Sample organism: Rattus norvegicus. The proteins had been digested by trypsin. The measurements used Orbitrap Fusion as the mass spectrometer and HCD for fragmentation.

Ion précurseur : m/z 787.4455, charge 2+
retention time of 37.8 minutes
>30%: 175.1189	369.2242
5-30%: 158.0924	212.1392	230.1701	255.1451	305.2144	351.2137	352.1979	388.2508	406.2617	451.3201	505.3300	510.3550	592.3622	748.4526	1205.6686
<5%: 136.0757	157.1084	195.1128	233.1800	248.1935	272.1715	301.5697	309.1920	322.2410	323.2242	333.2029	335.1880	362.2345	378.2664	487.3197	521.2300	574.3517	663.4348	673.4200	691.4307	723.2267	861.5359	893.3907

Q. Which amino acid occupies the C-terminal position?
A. Arginine, R.

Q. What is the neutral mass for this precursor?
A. 1572.876 Da. Working: subtract the proton mass 1.00728 from the m/z, then multiply by 2.

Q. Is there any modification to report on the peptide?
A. Yes - a TMTpro tag on the N-terminus.

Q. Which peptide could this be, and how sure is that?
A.
  [+304.2071]-TVSVGLQTDPPR - 99%

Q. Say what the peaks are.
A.
157.1084: y1-18
158.0924: y1-17
175.1189: y1
195.1128: internal PP
255.1451: y2-17
272.1715: y2
305.2144: whole tag
351.2137: y3-18
352.1979: y3-17
369.2242: y3
378.2664: a1
406.2617: b1
487.3197: b2-18
505.3300: b2
574.3517: b3-18
592.3622: b3
663.4348: a4
673.4200: b4-18
691.4307: b4
748.4526: b5
861.5359: b6
1205.6686: b9

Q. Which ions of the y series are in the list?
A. y1, y2 and y3.